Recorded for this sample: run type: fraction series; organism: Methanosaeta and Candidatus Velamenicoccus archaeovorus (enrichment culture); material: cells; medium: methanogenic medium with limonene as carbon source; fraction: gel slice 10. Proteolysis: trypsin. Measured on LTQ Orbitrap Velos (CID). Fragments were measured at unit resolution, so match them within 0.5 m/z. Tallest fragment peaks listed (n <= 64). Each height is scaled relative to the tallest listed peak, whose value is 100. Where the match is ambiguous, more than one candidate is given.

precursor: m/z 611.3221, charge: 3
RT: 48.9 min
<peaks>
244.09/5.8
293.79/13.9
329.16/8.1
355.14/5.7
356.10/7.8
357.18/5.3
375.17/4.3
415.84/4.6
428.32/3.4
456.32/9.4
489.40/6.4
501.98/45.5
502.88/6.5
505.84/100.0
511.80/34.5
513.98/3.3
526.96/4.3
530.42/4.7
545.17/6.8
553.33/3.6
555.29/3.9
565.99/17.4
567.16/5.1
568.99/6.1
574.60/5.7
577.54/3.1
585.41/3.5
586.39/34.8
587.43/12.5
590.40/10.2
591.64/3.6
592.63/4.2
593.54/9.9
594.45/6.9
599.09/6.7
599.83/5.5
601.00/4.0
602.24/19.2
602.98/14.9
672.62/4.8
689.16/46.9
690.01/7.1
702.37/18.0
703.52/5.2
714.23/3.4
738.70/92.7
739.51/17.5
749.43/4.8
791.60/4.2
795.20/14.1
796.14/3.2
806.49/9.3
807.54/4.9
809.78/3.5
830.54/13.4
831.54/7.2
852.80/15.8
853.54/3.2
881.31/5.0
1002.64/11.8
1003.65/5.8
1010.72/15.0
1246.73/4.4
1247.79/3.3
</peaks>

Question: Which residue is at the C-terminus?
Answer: Arginine, i.e. R.

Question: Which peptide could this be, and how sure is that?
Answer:
* AGDIVM[+15.9949]VKPVGYPWGAR: 99%

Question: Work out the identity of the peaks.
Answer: {"y13++": 738.70, "y12++": 689.16, "y9++": 501.98, "y5": 586.39, "b7": 702.37, "y10++": 565.99, "y15++": 852.80, "y14++": 795.20, "y5++": 293.79, "b8": 830.54, "y5 M+1": 587.43, "y9": 1002.64, "b5": 456.32, "y7": 806.49, "a4": 329.16, "b8 M+1": 831.54, "y4": 489.40, "b3": 244.09, "y9 M+1": 1003.65, "b7 M+1": 703.52, "y7 M+1": 807.54, "y6": 749.43, "b13++": 672.62, "b8++": 415.84, "b12": 1246.73, "b6-H2O": 585.41, "a5": 428.32, "b10++": 513.98, "b12 M+1": 1247.79}

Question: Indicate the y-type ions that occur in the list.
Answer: y4, y5, y6, y7, y9, y10, y12, y13, y14 and y15.